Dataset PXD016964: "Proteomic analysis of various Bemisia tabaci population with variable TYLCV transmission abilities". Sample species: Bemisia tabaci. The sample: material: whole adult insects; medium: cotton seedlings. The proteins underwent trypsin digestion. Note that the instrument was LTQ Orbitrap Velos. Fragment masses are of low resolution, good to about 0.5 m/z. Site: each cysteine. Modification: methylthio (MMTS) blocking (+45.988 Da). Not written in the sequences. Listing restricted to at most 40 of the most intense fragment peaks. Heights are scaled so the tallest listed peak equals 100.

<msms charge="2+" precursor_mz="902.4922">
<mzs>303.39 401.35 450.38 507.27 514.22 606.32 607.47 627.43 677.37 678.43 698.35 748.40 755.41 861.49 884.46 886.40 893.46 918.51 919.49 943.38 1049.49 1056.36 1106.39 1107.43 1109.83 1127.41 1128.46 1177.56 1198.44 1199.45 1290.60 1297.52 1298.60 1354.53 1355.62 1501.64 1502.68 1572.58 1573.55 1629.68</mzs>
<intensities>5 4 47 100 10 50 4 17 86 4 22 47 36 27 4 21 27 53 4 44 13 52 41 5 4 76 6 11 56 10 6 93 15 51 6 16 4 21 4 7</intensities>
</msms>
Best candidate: [Acetyl]-ASSLILAGMGLAAVGFAGR (prob. 99%)
Mass error: -0.8 ppm
Share of listed intensity explained: 99%
Bonds covered: 15 of 18
Protein: J domain-containing protein (BEMITA_LOCUS7644, A0A9P0C8T2)
Residues: 2-20
Protein's organism: Bemisia tabaci
Residues whose order the peaks leave open: A1-L4
Annotated peaks: {"303.39": "y3", "450.38": "y4", "507.27": "y5", "606.32": "y6", "677.37": "y7", "748.40": "y8", "861.49": "y9", "918.51": "y10", "1049.49": "y11", "1106.39": "y12", "1177.56": "y13", "1290.60": "y14", "401.35": "b4", "514.22": "b5", "627.43": "b6", "698.35": "b7", "755.41": "b8", "886.40": "b9", "943.38": "b10", "1056.36": "b11", "1127.41": "b12", "1198.44": "b13", "1297.52": "b14", "1354.53": "b15", "1501.64": "b16", "1572.58": "b17", "1629.68": "b18", "893.46": "precursor-18(2+)", "607.47": "y6 iso1", "678.43": "y7 iso1", "919.49": "y10 iso1", "1107.43": "y12 iso1", "1128.46": "b12 iso1", "1199.45": "b13 iso1", "1298.60": "b14 iso1", "1355.62": "b15 iso1", "1502.68": "b16 iso1", "1573.55": "b17 iso1"}